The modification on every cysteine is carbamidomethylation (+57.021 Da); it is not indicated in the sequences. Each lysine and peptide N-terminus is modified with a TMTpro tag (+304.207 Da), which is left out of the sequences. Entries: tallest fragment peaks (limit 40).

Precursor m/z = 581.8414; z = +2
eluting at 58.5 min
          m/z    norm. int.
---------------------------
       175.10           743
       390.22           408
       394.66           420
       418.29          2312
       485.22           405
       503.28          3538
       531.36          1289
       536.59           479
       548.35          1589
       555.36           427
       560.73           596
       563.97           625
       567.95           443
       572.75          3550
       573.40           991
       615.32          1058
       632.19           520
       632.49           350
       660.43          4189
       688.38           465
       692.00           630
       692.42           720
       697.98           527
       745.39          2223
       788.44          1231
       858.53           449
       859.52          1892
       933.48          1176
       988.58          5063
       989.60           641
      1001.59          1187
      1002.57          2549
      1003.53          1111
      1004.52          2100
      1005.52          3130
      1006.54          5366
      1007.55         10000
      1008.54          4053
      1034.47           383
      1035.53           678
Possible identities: {"LGAELAER": "likely, 75%"}
Observed mass: 1161.668 Da
Fragment ions:
ion	m/z
y1	175.10
y6	688.38
y7	745.39
b1	418.29
b5	788.44
b6	859.52
b7	988.58
a1	390.22
prec-H2O 2+	572.75
b7 M+1	989.60

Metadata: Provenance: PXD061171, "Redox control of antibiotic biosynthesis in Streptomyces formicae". Organism of origin: Streptomyces formicae. The protease used was trypsin. Fragmentation was carried out by CID, with Orbitrap Eclipse as the instrument. Fragment m/z values are accurate only to about 0.5.